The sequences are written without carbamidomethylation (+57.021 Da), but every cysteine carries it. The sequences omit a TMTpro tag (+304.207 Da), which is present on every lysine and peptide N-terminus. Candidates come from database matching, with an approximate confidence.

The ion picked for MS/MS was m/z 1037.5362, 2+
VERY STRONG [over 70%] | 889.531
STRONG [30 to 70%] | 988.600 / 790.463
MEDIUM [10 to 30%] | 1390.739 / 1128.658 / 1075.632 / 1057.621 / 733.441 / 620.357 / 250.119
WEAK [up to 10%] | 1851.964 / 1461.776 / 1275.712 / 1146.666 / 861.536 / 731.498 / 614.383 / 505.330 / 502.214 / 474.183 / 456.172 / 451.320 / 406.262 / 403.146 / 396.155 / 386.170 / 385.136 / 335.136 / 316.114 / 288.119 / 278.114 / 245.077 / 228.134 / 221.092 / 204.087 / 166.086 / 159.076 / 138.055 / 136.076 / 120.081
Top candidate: TVDIGVVSAEDALNYGF [confident]
Calculated monoisotopic mass: 2073.0591 Da | Backbone bonds with an ion: 15 of 16 | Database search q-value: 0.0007 | Protein match: NADH dehydrogenase [ubiquinone] iron-sulfur protein 2, mitochondrial (Ndufs2, Q641Y2) | Protein positions: 272-288 | Measured neutral mass: 2073.058 Da | Order not shown by the fragments: L13-N14
Peak annotations:
120.081 → Imm-F
136.076 → Imm-Y
159.076 → SA internal
166.086 → y(1)
221.092 → YG internal
228.134 → LN internal
245.077 → ED internal
250.119 → NY-CO internal
278.114 → NY internal
288.119 → SAE internal
316.114 → AED internal
335.136 → NYG internal
386.170 → y(3)
403.146 → SAED internal
406.262 → b(1)
505.330 → b(2)
620.357 → b(3)
733.441 → b(4)
790.463 → b(5)
861.536 → a(6)
889.531 → b(6)
988.600 → b(7)
1057.621 → b(8)-H2O
1075.632 → b(8)
1128.658 → b(9)-H2O
1146.666 → b(9)
1275.712 → b(10)
1390.739 → b(11)
1461.776 → b(12)
1851.964 → b(15)

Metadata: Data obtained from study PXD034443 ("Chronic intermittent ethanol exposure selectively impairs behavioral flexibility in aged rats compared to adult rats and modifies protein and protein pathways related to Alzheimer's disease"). Source organism: Rattus norvegicus. Recorded for this sample: material: hippocampus; time: aged (70 weeks old at start); tmt mix: ethanol gavage and water gavage rats; fraction: 20. The enzyme used for digestion was trypsin. Instrument = Q Exactive HF.